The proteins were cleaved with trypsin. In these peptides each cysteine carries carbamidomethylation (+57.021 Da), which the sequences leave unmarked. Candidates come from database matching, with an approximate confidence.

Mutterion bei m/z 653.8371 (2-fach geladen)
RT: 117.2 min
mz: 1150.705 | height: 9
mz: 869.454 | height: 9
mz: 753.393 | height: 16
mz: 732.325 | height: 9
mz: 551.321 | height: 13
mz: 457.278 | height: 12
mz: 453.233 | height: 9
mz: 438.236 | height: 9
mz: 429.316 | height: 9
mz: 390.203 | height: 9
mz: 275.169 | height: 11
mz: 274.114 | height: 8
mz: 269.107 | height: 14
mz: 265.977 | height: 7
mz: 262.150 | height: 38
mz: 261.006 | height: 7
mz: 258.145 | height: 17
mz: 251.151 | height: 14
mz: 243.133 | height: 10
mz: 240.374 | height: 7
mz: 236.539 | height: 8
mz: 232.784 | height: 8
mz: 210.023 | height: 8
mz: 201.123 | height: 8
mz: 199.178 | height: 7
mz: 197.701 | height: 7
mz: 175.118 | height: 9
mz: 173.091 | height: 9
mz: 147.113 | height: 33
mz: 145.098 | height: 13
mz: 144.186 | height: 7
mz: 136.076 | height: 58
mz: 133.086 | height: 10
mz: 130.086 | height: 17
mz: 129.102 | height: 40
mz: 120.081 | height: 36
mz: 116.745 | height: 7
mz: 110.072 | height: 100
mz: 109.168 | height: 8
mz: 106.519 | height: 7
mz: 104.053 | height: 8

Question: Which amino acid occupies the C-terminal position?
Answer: K, lysine.

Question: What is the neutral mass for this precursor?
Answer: From (m/z − 1.00728) × 2 we get 1305.660 Da.

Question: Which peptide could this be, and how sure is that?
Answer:
  TAMHLAMLYQK (very high, 99%)

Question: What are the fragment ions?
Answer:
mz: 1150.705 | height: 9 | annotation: n/a
mz: 869.454 | height: 9 | annotation: b8
mz: 753.393 | height: 16 | annotation: y6
mz: 732.325 | height: 9 | annotation: n/a
mz: 551.321 | height: 13 | annotation: y4
mz: 457.278 | height: 12 | annotation: n/a
mz: 453.233 | height: 9 | annotation: n/a
mz: 438.236 | height: 9 | annotation: y3
mz: 429.316 | height: 9 | annotation: n/a
mz: 390.203 | height: 9 | annotation: n/a
mz: 275.169 | height: 11 | annotation: y2
mz: 274.114 | height: 8 | annotation: n/a
mz: 269.107 | height: 14 | annotation: int. MH
mz: 265.977 | height: 7 | annotation: n/a
mz: 262.150 | height: 38 | annotation: n/a
mz: 261.006 | height: 7 | annotation: n/a
mz: 258.145 | height: 17 | annotation: y2-NH3
mz: 251.151 | height: 14 | annotation: int. HL
mz: 243.133 | height: 10 | annotation: n/a
mz: 240.374 | height: 7 | annotation: n/a
mz: 236.539 | height: 8 | annotation: n/a
mz: 232.784 | height: 8 | annotation: n/a
mz: 210.023 | height: 8 | annotation: n/a
mz: 201.123 | height: 8 | annotation: n/a
mz: 199.178 | height: 7 | annotation: n/a
mz: 197.701 | height: 7 | annotation: n/a
mz: 175.118 | height: 9 | annotation: n/a
mz: 173.091 | height: 9 | annotation: b2
mz: 147.113 | height: 33 | annotation: y1
mz: 145.098 | height: 13 | annotation: a2
mz: 144.186 | height: 7 | annotation: n/a
mz: 136.076 | height: 58 | annotation: Y immonium
mz: 133.086 | height: 10 | annotation: n/a
mz: 130.086 | height: 17 | annotation: y1-NH3
mz: 129.102 | height: 40 | annotation: y1-H2O
mz: 120.081 | height: 36 | annotation: n/a
mz: 116.745 | height: 7 | annotation: n/a
mz: 110.072 | height: 100 | annotation: H immonium
mz: 109.168 | height: 8 | annotation: n/a
mz: 106.519 | height: 7 | annotation: n/a
mz: 104.053 | height: 8 | annotation: M immonium

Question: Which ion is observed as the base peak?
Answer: m/z 110.072: H immonium, the immonium ion of histidine.

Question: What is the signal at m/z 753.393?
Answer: The peak at m/z 753.393 is assigned to y6, which represents the last 6 residues (AMLYQK), charge 1+.

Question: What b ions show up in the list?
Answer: b2 and b8.

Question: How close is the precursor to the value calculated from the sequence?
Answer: The calculated m/z is 653.8360, so the error is +1.8 ppm.